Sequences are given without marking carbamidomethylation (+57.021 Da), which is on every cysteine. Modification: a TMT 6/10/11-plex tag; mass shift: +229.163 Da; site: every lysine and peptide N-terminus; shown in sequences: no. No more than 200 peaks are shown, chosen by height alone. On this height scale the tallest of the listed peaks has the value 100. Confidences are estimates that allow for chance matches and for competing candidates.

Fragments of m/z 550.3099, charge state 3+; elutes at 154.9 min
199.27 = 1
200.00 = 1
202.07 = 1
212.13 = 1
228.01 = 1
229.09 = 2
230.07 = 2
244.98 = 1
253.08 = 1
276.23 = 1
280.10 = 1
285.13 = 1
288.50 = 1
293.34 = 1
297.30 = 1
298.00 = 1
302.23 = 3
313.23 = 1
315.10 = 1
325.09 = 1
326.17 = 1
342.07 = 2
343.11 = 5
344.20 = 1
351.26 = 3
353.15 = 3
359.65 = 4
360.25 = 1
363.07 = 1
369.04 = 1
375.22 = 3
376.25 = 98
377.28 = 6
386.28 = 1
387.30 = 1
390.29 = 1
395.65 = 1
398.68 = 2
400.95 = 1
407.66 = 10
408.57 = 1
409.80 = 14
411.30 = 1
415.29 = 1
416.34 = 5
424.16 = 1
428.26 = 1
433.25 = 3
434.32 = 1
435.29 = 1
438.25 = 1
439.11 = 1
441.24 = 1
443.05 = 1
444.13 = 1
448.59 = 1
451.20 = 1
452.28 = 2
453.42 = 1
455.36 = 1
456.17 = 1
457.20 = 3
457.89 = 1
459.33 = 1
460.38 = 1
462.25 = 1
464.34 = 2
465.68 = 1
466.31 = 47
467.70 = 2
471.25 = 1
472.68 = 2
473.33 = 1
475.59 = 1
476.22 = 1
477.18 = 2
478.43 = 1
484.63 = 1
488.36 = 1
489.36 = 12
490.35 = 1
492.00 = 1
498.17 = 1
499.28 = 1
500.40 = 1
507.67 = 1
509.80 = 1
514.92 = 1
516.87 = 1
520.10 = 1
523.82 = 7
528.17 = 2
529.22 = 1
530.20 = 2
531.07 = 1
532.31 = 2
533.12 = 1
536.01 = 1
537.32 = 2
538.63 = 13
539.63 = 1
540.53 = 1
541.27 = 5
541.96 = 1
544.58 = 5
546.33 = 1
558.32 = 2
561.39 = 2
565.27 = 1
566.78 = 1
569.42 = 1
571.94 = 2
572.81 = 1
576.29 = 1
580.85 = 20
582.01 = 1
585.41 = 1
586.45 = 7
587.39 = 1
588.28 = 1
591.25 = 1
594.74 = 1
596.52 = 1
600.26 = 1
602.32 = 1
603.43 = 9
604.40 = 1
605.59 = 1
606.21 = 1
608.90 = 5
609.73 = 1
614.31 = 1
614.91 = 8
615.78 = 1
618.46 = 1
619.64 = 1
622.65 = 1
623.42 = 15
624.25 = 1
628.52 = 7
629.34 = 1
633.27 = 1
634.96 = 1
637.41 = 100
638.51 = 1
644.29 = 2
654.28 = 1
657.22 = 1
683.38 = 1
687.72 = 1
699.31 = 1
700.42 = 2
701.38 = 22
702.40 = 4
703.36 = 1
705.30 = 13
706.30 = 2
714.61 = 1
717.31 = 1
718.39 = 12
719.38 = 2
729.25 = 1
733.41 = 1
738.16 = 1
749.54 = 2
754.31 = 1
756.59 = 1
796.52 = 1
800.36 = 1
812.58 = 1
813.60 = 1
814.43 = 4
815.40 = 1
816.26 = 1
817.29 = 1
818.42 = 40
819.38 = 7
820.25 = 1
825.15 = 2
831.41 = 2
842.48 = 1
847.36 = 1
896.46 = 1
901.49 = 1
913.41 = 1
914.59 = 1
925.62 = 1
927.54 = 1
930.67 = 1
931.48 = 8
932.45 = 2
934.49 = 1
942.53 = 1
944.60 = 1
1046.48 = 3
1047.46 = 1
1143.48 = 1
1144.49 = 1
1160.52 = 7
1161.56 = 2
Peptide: CWEIIDNIK (prob. 99%)
Modifications: only the fixed ones | Molecular formula: C69[13C]8H123N15[15N]2O20S | Calculated monoisotopic mass: 1647.9060 Da | Precursor error: +1.1 ppm | Matched intensity: 72% | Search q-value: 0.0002 | Organism: Homo sapiens | Measured neutral mass: 1647.908 Da
Identified fragments: 302.23 is y3²⁺, 359.65 is y4²⁺, 376.25 is y1, 377.28 is y1+i, 407.66 is y5-NH3²⁺ or y5-H2O²⁺, 409.80 is b4²⁺, 416.34 is y5²⁺, 457.20 is b5-H2O²⁺, 466.31 is b5²⁺, 489.36 is y2, 490.35 is y2+i, 523.82 is b6²⁺, 558.32 is b2-H2O, 571.94 is b7-H2O²⁺, 580.85 is b7²⁺, 586.45 is y3-NH3, 587.39 is y3-NH3+i, 603.43 is y3, 604.40 is y3+i, 637.41 is b8²⁺, 701.38 is y4-NH3, 702.40 is y4-NH3+i, 705.30 is b3, 706.30 is b3+i, 718.39 is y4, 719.38 is y4+i, 814.43 is y5-NH3, 815.40 is y5-NH3+i, 818.42 is b4, 819.38 is b4+i, 931.48 is b5, 932.45 is b5+i, 1046.48 is b6, 1047.46 is b6+i, 1160.52 is b7, 1161.56 is b7+i

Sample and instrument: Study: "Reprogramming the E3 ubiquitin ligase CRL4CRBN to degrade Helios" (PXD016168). The sample comes from Homo sapiens. Recorded for this sample: run type: fraction series; strain: Jurkat; material: cells; health: T-cell acute lymphoblastic leukemia cell line; time: 4 hours; tmt channels: vehicle (DMSO) x3, ALV1 1 µM, ALV2 1 µM; fraction: 5. Digestion was done with trypsin. Precursors were fragmented using CID; instrument: Orbitrap Fusion Lumos. MS2 resolution: low (0.5 m/z tolerance).